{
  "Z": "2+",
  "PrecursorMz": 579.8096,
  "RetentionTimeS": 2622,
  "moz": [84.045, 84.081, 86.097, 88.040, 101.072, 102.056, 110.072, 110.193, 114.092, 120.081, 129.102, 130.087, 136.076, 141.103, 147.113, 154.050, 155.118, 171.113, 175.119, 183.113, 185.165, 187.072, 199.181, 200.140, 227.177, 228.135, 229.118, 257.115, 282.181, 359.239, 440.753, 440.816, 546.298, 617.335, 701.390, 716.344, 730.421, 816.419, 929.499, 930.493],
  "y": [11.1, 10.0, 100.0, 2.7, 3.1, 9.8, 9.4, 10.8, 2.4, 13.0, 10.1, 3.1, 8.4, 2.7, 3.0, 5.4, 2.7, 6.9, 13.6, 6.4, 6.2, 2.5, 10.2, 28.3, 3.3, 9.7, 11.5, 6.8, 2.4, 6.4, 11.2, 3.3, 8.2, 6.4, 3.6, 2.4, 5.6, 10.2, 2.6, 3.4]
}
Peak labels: 84.05 [E-H2O immonium], 86.10 [L/I immonium], 102.06 [E immonium], 171.11 [b2], 175.12 [y1], 546.30 [y6], 617.34 [y7], 730.42 [y8]
Top hit: LGEELASAAAAR (confidence 85%)
Modifications: none
Calculated monoisotopic mass: 1157.6041 Da
Mass error: +0.5 ppm
Organism: Homo sapiens
Observed mass: 1157.605 Da
Cleavage: one end was not made by the enzyme

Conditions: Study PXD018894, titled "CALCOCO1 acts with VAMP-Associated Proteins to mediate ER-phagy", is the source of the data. Species of origin: Homo sapiens. enzyme=trypsin. Setup: Q Exactive, HCD.